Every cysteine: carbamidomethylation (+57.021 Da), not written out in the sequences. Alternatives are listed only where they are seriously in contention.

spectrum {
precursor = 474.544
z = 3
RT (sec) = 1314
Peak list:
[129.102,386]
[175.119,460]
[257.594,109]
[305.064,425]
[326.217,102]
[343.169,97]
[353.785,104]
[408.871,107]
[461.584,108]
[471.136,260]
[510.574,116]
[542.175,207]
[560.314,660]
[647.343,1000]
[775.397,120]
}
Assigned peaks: y1 +R (175.119) | y5 (560.314) | y6 +S (647.343) | y7 +Q (775.397) | b2 +HS(ph) (305.064) | b4-H2O (471.136) | b5-H2O (542.175)
Match: HS(ph)PSASQSGSQLR
Posterior probability: 90%
Mods: phosphorylation on S2; Calculated monoisotopic mass: 1420.6096 Da; Protein: LIM domain only protein 7 (LMO7, Q8WWI1); Protein positions: 1592-1604; Taxon: Homo sapiens; Measured neutral mass: 1420.610 Da; Specificity: one end was not made by the enzyme; Residues the ladder does not order: H1-S2, P3-S6, G9-L12

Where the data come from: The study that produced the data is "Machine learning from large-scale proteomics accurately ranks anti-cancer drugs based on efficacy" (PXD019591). The sample derives from Homo sapiens. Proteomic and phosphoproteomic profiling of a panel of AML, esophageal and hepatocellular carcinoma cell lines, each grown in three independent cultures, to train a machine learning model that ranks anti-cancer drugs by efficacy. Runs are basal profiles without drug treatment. Cleaved with trypsin. Which instrument? Q Exactive Plus.